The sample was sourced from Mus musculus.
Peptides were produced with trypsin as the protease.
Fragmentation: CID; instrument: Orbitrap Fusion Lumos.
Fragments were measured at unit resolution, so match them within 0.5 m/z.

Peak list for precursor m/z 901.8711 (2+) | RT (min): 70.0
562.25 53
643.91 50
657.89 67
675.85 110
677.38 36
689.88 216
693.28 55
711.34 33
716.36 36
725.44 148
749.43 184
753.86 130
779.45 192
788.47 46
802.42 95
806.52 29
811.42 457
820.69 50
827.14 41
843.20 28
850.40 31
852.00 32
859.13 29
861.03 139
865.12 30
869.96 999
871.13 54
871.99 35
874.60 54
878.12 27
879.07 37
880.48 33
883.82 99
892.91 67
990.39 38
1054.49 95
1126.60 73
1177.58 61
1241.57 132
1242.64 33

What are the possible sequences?
[TMT6plex]-QEFDTM[Oxidation]EDHAGDY (0.99)

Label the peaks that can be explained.
562.25 y5, 677.38 y6, 689.88 b9++, 725.44 b10++, 749.43 b4, 753.86 b11++, 802.42 b12-H2O++, 811.42 b12++, 850.40 b5, 892.91 prec-H2O++, 1054.49 y9, 1126.60 b7, 1241.57 b8, 1242.64 b8 iso1

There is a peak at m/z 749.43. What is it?
m/z 749.43 corresponds to b4, i.e. the first 4 residues (QEFD), charge 1+.

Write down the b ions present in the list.
b4, b5, b7, b8, b9, b10, b11 and b12.

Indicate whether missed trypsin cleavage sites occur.
Missed cleavages: none.

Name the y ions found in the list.
y5, y6 and y9.